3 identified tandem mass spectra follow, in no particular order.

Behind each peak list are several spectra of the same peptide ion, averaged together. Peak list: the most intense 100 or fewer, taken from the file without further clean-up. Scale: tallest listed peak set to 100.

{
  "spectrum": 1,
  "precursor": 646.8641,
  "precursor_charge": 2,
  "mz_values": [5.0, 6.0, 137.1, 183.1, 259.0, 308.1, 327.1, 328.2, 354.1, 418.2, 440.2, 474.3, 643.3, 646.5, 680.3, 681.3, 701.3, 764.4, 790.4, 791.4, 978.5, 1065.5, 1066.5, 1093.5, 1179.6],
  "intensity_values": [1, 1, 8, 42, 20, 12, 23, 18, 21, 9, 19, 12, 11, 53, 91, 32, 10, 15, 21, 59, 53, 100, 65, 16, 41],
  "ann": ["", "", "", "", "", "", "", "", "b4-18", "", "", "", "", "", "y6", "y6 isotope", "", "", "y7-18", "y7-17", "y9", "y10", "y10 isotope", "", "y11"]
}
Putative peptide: INSGIQGYSLLK
Posterior probability: 90%
Could also be: none
Share of listed intensity explained: 64%
Order not fixed by the main ion series: G4-Q6, G7-K12

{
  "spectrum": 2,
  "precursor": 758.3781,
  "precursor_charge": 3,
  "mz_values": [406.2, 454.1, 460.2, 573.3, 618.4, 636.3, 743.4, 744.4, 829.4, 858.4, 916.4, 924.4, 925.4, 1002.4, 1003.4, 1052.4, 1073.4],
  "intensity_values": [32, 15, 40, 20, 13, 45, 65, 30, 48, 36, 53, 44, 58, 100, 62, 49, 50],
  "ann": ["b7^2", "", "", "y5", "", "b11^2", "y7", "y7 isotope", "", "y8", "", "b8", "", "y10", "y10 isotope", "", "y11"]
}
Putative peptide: KVEGHPYLQ(+0.98)FASGDIGDPSVR
Posterior probability: 90%
Could also be: none
Share of listed intensity explained: 64%
Order not fixed by the main ion series: K1-Y7, Q9-F10, S12-G13, I15-G16, D17-R21

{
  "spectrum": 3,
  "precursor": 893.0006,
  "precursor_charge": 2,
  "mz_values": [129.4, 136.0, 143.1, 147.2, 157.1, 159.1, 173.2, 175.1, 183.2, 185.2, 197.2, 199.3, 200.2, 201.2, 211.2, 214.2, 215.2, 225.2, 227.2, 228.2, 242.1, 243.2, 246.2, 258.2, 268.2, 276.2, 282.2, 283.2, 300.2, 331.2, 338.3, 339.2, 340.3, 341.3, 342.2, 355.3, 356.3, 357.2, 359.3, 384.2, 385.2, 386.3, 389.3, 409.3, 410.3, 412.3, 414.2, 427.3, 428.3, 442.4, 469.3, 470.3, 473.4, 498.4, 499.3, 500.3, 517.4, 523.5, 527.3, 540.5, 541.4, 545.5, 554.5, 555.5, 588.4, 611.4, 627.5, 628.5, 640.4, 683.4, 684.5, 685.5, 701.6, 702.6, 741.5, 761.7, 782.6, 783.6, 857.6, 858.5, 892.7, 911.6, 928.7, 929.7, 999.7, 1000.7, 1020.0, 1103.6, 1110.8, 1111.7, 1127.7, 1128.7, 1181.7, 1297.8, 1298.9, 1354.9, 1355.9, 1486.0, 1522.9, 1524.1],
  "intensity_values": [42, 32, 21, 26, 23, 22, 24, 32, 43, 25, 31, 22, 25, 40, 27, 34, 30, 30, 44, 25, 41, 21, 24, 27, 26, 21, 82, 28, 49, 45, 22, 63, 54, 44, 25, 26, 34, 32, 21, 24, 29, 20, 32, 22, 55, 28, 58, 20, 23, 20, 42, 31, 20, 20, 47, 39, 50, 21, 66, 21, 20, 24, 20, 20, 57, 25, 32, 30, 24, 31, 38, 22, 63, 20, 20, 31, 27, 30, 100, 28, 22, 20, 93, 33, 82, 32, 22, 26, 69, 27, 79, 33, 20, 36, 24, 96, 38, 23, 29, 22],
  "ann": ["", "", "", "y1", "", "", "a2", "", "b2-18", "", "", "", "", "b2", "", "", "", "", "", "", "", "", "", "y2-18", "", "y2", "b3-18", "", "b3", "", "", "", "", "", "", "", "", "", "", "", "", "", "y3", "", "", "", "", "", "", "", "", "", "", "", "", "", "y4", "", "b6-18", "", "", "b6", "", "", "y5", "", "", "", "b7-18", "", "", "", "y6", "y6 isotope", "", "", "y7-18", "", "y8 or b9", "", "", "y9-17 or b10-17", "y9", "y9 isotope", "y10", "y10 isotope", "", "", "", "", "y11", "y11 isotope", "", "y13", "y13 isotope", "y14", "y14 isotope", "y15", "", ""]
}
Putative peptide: ISVMGGIQAAGVLAQIEK
Posterior probability: 99%
Could also be: none
Share of listed intensity explained: 39%
Order not fixed by the main ion series: I1-S2, A10-V12

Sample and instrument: Material from Zea mays was analysed. Acquired with HCD fragmentation. The fragment scans are low resolution (about ±0.5 m/z).